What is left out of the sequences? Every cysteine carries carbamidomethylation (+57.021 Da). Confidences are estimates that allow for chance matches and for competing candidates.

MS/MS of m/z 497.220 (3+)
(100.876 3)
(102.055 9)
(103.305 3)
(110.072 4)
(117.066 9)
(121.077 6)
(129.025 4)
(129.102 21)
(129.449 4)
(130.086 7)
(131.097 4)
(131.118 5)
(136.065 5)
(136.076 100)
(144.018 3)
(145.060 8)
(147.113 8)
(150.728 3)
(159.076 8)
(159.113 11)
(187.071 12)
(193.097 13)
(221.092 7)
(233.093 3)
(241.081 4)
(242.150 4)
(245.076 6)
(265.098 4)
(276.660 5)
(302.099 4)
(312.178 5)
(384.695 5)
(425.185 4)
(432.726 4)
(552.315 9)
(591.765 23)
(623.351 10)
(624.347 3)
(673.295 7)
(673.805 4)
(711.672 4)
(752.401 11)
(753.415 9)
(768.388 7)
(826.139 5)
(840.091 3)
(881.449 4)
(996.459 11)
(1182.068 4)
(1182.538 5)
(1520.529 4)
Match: SGYGEDEEAGGYKK - very strong, 99%
Chemical formula: C63H92N16O26
Monoisotopic mass: 1488.6369 Da
Share of listed intensity explained: 70%
Protein: Uncharacterized protein (LOC112283797, A0A2K1KE26)
Protein's organism: Physcomitrium patens
Measured neutral mass: 1488.638 Da
Order taken from the database: S1-G2, G4-E5, G10-K13
Assigned peaks: {"immonium E": 102.055, "a(2)": 117.066, "y(1)-H2O": 129.102, "y(1)-NH3": 130.086, "immonium Y": 136.076, "b(2)": 145.060, "y(1)": 147.113, "int GE-CO": 159.076, "int GE": 187.071, "int GY-CO": 193.097, "int GY": 221.092, "int ED": 245.076, "y(5)++": 276.660, "int GED": 302.099, "y(6)++": 312.178, "y(5)": 552.315, "y(11)++": 591.765, "y(6)": 623.351, "y(12)++": 673.295, "y(7)": 752.401, "y(8)": 881.449, "y(9)": 996.459, "y(11)": 1182.538}

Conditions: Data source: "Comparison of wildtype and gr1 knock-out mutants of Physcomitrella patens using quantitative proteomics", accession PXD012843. Sample origin: Physcomitrium patens. Experimental condition: material: protonema; treatment: low light; mixed genotypes: wild type background (plastid roGFP2 sensor line) and gr1 knockout. For digestion, trypsin was used. The instrument in this experiment was Q Exactive; ions were fragmented by HCD.